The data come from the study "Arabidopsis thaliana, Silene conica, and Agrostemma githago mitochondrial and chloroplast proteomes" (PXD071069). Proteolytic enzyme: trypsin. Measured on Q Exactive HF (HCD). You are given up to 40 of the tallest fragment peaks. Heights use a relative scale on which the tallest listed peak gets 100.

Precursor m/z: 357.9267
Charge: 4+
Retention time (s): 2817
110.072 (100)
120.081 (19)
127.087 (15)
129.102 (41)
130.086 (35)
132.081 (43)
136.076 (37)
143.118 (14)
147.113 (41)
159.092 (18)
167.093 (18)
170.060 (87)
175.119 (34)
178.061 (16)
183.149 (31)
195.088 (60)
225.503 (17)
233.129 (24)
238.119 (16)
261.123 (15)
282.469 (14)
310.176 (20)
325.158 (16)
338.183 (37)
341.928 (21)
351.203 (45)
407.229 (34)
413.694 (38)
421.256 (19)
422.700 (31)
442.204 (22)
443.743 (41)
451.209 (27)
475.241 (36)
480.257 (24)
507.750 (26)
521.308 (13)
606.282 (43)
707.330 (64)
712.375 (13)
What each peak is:
y1	175.119
y2	338.183
y3	475.241
y4	606.282
y5	707.330
y6(2+)	422.700
y7(2+)	451.209
y8(2+)	507.750
y6-H2O(2+)	413.694
y7-H2O(2+)	442.204
b3-CH4SO	238.119
b4-CH4SO	351.203
b6-CH4SO	521.308
parent-CH4SO(4+)	341.928
ILGH internal	421.256
imm H	110.072
imm Y	136.076
Plausible peptides:
* M(+15.99)GPILGHTMHYR (firm)
PTMs: oxidation on M1 | Theoretical neutral mass: 1427.6802 Da | Precursor error: -1.8 ppm | Matched intensity: 48% | Bond coverage: 8 of 11 | Protein: Large ribosomal subunit protein uL23cz/uL23cy (rpl23-A, P61845) | Order taken from the database: M1-I4